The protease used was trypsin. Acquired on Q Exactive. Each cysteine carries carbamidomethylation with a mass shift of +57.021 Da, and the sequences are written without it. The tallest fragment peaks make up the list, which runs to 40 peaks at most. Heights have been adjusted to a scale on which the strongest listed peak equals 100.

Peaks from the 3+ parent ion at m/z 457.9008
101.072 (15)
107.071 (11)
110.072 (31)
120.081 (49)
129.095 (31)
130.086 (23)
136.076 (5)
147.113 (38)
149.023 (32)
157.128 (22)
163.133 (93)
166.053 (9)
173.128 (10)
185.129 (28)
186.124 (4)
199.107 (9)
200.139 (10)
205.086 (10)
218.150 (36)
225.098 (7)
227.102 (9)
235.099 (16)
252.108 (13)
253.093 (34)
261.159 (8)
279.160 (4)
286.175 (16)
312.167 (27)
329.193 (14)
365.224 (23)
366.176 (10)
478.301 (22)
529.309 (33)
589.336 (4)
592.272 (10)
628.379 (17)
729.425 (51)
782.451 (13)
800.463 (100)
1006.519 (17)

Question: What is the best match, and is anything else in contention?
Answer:
1. LN[Deamidated]HPESSQLFAK (confidence 0.95)

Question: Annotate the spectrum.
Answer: 101.072 (immonium Q); 110.072 (immonium H); 120.081 (immonium F); 130.086 (y1-NH3); 147.113 (y1); 200.139 (y2-H2O); 218.150 (y2); 366.176 (b3); 478.301 (y4); 589.336 (y5-NH3); 592.272 (b5); 1006.519 (y9)

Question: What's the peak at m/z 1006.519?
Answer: The identity of the m/z 1006.519 peak is y9: the last 9 residues (PESSQLFAK), charge 1+.